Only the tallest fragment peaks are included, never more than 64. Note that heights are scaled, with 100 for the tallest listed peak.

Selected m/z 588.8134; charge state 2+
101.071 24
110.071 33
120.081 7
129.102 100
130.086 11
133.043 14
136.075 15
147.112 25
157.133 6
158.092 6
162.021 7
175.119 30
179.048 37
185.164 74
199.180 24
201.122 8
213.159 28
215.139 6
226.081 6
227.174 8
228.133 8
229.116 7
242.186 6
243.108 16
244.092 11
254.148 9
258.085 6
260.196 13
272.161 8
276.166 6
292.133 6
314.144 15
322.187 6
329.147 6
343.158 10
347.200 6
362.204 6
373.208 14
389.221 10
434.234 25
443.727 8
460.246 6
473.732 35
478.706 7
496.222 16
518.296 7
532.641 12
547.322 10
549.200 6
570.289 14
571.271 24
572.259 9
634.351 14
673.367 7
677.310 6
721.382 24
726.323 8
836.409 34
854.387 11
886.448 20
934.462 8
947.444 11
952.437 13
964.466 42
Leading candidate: LVQDSSLSATR
ID confidence: 99%
Alternative assignments: n/a
Modified residues: none
Formula: C48H85N15O19
Theoretical neutral mass: 1175.6146 Da
Precursor error: -2.0 ppm
Intensity explained: 40%
Backbone bonds with an ion: 9 of 10
Neutral mass: 1175.612 Da
Stretches of unproven order: L1-V2
Annotation: 101.071 (imm Q), 158.092 (y1-NH3), 175.119 (y1), 185.164 (a2), 213.159 (b2), 254.148 (internal LSA-H2O), 272.161 (internal LSA), 276.166 (y2), 343.158 (internal VQD), 347.200 (y3), 373.208 (internal LSAT), 434.234 (y4), 473.732 (y9-H2O(2+)), 547.322 (y5), 634.351 (y6), 721.382 (y7), 836.409 (y8), 947.444 (y9-NH3), 964.466 (y9)

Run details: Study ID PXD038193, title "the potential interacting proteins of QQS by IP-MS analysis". The sample was prepared from Arabidopsis thaliana. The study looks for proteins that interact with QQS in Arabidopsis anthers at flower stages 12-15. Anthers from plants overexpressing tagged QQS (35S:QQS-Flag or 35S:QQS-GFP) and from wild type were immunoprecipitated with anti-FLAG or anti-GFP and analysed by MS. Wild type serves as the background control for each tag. Digestion was done with trypsin. Spectra were acquired by HCD fragmentation; the instrument was LTQ.